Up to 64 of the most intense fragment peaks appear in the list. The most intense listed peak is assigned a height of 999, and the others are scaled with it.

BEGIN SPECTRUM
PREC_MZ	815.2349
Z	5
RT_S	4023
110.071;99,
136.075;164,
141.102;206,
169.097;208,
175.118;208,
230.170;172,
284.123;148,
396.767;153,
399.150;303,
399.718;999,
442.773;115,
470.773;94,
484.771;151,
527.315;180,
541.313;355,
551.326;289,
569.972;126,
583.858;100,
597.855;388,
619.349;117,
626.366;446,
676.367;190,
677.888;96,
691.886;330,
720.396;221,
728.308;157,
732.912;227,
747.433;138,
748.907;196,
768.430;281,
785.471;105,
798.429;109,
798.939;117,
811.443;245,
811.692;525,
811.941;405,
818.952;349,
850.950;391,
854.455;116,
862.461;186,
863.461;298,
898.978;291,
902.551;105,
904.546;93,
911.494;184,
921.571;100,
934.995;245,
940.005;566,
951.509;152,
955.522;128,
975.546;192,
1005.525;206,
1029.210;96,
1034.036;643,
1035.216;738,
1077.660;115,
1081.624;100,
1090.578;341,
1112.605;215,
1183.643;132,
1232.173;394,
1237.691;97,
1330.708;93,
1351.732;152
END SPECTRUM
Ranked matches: {"[TMT6plex]-KGSITSVQAIYVPADDLTDPAPATTFAHLDATTVLSR": "90%"}
Chemical formula: C178[13C]4H292N45[15N]O59 | Explained intensity: 26% | Bonds covered: 11 of 36 | Precursor neutral mass: 4071.138 Da | Residues the ladder does not order: K1-V7, Q8-A9, I10-D19, P20-A21, P22-T25, A31-S36
Marked peaks:
* 110.07 = Imm-H
* 136.08 = Imm-Y
* 175.12 = y1
* 230.17 = cleaved tag
* 284.12 = int(PAD)
* 399.15 = int(PADD)
* 442.77 = b7-H2O 2+
* 551.33 = b9 2+
* 747.43 = y7
* 785.47 = b6-H2O
* 850.95 = y16 2+
* 862.46 = y8
* 902.55 = b7
* 935.00 = y18 2+
* 975.55 = y9
* 1034.04 = y20-H2O 2+
* 1112.61 = y10
* 1183.64 = y11
* 1330.71 = y12

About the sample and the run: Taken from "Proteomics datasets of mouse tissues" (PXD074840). The sample was sourced from Mus musculus. Sample conditions: strain: C57BL/6N; sex: male and female mixed in TMT set. Digestion: trypsin. The instrument was Orbitrap Exploris 240, and the fragmentation method was HCD.